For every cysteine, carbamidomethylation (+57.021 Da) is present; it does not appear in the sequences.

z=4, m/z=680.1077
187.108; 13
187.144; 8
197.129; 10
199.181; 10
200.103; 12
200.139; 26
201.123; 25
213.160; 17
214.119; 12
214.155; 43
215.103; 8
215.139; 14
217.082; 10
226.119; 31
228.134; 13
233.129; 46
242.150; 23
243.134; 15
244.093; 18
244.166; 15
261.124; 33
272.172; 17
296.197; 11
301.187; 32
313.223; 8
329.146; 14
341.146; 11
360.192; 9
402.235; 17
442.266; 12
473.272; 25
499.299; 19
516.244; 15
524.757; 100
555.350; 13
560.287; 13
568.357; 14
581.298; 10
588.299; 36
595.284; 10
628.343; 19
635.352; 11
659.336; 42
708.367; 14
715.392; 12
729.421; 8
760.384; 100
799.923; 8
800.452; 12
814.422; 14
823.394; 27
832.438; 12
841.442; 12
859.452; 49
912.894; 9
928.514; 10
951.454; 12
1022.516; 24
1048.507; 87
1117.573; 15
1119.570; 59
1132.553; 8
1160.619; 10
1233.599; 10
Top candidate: AKIELSSAQQTDVNLPYVTADATGPK (0.99)
Precursor error: +3.6 ppm | Share of listed intensity explained: 41% | Bonds covered: 17 of 25 | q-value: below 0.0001 | Residues the ladder does not order: A1-K2, Q10-L15, P25-K26
Explained peaks: 200.139 = b(2), 228.134 = y(5)-18^2, 244.166 = y(2), 296.197 = b(3)-17, 301.187 = y(3), 313.223 = b(3), 329.146 = internal-DVN, 360.192 = internal-PYV, 402.235 = y(4), 442.266 = b(4), 473.272 = y(5), 555.350 = b(5), 560.287 = y(11)^2, 588.299 = y(6), 659.336 = y(7), 729.421 = b(7), 760.384 = y(8), 799.923 = b(15)^2, 800.452 = b(8), 841.442 = y(9)-18, 859.452 = y(9), 928.514 = b(9), 1022.516 = y(10), 1119.570 = y(11)
Probably mixed in: M[Oxidation]IAEHDIHAISHITGGGFWENIPR, 4+, precursor 680.09. Ions: 272.172 = y(2), 499.299 = y(4), 628.343 = y(5), 814.422 = y(6), 1132.553 = y(10), 1233.599 = y(11)

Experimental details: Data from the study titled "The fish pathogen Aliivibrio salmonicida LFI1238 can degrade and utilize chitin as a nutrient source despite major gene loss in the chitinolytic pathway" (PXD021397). The sample analysed here came from Aliivibrio salmonicida LFI1238. Sample conditions: strain: LFI1238; medium: minimal medium with 1% beta-chitin as sole carbon source; time: mid-exponential phase. Proteins were subjected to digestion with trypsin. Setup: Q Exactive, HCD.